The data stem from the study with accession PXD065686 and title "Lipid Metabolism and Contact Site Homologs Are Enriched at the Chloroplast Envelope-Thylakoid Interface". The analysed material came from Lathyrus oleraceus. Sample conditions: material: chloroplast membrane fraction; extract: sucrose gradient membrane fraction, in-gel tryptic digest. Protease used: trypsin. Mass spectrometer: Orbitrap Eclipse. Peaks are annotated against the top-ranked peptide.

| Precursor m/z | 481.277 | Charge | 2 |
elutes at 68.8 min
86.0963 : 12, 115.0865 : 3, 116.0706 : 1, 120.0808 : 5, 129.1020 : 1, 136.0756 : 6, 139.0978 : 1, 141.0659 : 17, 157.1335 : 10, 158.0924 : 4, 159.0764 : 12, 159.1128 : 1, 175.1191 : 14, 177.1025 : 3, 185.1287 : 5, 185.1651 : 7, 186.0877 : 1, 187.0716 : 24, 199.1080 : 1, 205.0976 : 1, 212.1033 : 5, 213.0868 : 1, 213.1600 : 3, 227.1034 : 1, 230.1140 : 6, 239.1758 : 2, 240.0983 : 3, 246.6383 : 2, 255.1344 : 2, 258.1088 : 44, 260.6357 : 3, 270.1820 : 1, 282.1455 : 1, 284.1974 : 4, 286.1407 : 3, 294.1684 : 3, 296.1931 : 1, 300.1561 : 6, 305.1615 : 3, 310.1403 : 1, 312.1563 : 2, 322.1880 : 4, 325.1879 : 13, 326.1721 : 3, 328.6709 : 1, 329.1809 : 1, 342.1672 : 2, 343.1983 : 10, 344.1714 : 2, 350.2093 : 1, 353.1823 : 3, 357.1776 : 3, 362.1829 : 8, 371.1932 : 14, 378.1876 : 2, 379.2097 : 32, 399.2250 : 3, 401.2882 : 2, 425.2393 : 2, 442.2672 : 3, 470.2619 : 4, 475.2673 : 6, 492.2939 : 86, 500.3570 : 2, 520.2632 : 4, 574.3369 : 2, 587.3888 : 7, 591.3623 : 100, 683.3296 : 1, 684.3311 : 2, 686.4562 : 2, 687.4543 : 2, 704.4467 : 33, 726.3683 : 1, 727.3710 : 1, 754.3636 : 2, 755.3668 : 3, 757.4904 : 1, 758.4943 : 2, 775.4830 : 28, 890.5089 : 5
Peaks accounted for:
ion	m/z
y1	175.1191
y2	322.1880
y3	379.2097
y4	492.2939
y5	591.3623
y6	704.4467
y7	775.4830
y8	890.5089
b2	187.0716
b3	258.1088
b4	371.1932
b5	470.2619
y1-17	158.0924
y2-17	305.1615
y3-17	362.1829
y4-17	475.2673
y5-17	574.3369
b3-18	240.0983
b4-18	353.1823
a2	159.0764
a3	230.1140
a4	343.1983
a5	442.2672
internal AL-28	157.1335
internal GF-28	177.1025
internal AL	185.1287
internal LV-28	185.1651
internal GF	205.0976
internal LV	213.1600
internal VIG	270.1820
internal ALV	284.1974
internal DAL	300.1561
internal DALV	399.2250
immonium L/I	86.0963
immonium F	120.0808
Leading candidate: ADALVIGFR - 99%
Modified residues: none; Molecular formula: C44H72N12O12; Monoisotopic mass: 960.5393 Da; Share of listed intensity explained: 81%; Bonds covered: 8 of 8; Protein match: Rieske domain-containing protein (KIW84_071846, A0A9D4VJC8); Position in protein: 409-417; Species: Pisum sativum; Precursor neutral mass: 960.539 Da; Order taken from the database: none
Likely co-fragmented peptide: RHPEYAVSVLLR (3+), giving b2 294.1684, y3 401.2882, y4 500.3570, b4 520.2632, y5 587.3888, b5 683.3296, y6 686.4562, b6 754.3636, y7 757.4904